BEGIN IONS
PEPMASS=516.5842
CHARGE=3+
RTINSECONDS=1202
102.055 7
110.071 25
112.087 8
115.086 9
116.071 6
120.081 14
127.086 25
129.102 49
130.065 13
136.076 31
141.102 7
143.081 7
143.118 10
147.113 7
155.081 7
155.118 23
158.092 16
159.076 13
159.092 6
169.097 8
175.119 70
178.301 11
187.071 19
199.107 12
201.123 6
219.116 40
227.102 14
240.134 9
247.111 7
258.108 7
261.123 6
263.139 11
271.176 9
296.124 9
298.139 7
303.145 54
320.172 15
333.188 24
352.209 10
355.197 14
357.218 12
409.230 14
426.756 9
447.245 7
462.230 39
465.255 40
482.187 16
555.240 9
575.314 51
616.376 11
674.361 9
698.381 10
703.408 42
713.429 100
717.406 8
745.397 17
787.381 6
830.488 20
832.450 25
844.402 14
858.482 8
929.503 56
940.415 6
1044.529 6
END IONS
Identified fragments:
175.119  y1
333.188  y3
462.230  y4
575.314  y5
703.408  y6
352.209  y6(2+)
832.450  y7
929.503  y8
465.255  y8(2+)
1044.529  y9
247.111  b2
158.092  y1-NH3
298.139  b3-CH4SO
555.240  b6-CH4SO
219.116  a2
258.108  DAA internal
355.197  PEK internal
102.055  imm E
112.087  imm R-NH3
Ranking: {"M[Oxidation]VDAADPEKIEASR": 0.99}
Modifications: oxidation on M1
Matched intensity: 41%
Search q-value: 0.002
Organism: Scylla paramamosain
Precursor neutral mass: 1546.731 Da
Specificity: one end was not made by the enzyme

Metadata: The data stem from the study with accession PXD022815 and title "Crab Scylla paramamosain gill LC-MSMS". Material from Scylla paramamosain was analysed. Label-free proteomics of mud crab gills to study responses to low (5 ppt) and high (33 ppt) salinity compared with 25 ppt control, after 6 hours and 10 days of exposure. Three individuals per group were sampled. The enzyme used for digestion was trypsin. MS2 spectra: HCD, acquired on Orbitrap Fusion Lumos.